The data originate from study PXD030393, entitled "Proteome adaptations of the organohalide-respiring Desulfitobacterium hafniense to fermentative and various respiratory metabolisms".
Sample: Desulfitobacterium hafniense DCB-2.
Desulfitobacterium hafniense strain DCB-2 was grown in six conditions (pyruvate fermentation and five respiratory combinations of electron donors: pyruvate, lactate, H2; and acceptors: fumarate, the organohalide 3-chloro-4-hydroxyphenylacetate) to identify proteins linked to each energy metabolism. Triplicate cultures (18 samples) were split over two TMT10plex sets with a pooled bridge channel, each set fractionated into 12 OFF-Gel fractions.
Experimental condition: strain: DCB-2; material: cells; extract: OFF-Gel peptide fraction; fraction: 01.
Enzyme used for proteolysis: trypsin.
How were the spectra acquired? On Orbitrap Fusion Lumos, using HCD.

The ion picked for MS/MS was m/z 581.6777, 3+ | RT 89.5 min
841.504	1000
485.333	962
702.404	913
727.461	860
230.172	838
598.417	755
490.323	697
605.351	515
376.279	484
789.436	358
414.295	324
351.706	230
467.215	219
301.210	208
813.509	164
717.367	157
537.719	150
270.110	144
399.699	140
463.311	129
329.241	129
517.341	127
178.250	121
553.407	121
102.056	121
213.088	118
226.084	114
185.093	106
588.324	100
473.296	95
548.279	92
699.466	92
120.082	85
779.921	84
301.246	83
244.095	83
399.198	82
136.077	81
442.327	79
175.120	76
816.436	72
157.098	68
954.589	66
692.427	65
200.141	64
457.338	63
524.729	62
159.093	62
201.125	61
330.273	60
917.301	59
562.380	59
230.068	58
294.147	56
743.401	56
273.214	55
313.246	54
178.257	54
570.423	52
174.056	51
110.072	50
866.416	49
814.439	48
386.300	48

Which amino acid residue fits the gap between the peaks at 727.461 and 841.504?
Difference 114.043, in line with asparagine (N) (residue mass 114.043).

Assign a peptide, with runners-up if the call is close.
(+229.16)-ALALENISPDNK(+229.16) (confidence 0.99)

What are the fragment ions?
immonium E 102.06
int SP-CO 157.10
int SP 185.09
int IS 201.13
int PD 213.09
int EN-H2O 226.08
intact tag 230.17
int EN 244.10
a1 273.21
b1 301.21
y4^2 351.71
y1 376.28
a2 386.30
b2 414.30
a3 457.34
y2-NH3 473.30
b3 485.33
y2 490.32
a4 570.42
y3-NH3 588.32
b4 598.42
y3 605.35
a5 699.47
y4 702.40
b5 727.46
y5 789.44
a6 813.51
b6 841.50
b7 954.59

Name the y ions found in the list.
y1, y2, y3, y4 and y5.

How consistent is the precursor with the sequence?
The theoretical m/z is 581.6733, which gives an error of +7.6 ppm.

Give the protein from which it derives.
Tetratricopeptide TPR_2 repeat protein (Dhaf_4917, B8G0H5), residues 169 to 180.